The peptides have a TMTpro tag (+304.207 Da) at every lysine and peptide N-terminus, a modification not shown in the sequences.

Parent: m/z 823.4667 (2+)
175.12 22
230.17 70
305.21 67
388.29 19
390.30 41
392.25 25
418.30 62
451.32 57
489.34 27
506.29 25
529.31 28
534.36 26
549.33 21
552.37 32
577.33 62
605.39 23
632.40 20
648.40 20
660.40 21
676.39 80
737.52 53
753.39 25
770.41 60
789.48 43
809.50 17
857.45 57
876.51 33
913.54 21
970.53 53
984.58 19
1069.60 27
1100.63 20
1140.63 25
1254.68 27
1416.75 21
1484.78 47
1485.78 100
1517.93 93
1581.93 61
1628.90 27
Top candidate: IAGNM[Oxidation]GLAM[Oxidation]K 90%
Modified residues: oxidation on M5 and oxidation on M9
Calculated monoisotopic mass: 1644.9188 Da
Intensity explained: 24%
Bonds covered: 4 of 9
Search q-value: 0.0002
Neutral mass: 1644.919 Da
Labelled peaks: y1 451.32 | b1 418.30 | b2 489.34 | b4 660.40 | y2-CH4SO 534.36 | y3-CH4SO 605.39 | b7-CH4SO 913.54 | b8-CH4SO 984.58 | a1 390.30 | a4 632.40 | intact tag 305.21

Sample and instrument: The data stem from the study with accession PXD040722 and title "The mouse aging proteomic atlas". Organism: Mus musculus. Recorded for this sample: strain: C57BL/6J; genotype: wild type; mixed in run: ages 6, 15, 24 and 30 months. Proteolysis: trypsin. Spectra were acquired on Orbitrap Fusion Lumos.